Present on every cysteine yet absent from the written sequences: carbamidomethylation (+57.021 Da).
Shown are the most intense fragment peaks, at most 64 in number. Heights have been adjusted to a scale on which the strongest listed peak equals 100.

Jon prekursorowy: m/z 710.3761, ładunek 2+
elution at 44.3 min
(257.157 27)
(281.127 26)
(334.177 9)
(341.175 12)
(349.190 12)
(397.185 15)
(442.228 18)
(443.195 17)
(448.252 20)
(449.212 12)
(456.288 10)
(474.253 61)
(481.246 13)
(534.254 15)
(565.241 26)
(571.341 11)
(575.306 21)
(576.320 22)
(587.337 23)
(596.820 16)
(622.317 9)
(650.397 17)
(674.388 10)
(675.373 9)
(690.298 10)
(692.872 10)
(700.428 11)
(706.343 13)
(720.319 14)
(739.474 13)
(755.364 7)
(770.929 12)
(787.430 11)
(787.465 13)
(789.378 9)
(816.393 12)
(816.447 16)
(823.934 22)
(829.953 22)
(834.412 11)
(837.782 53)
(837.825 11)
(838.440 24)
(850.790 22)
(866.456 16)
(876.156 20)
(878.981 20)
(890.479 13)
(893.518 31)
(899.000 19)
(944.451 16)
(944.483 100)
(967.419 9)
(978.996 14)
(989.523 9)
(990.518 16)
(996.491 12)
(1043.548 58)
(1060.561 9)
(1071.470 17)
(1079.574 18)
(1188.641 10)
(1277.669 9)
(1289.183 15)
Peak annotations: y4 at 474.253 | y5 at 587.337 | y6 at 700.428 | y8 at 944.483 | y11 at 1277.669 | b7 at 720.319 | b10 at 1043.548 | int AYV at 334.177
Putative peptide: AAAYVEDLIPAMR [0.99]
Elemental formula: C63H102N16O19S
Matched intensity: 24%

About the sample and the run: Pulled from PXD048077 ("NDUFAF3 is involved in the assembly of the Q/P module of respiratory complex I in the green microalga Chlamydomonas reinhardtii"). Species of origin: Chlamydomonas reinhardtii. Experimental condition: material: purified mitochondria; extract: immunoprecipitation eluate. Protease used: trypsin. Instrument = Q Exactive.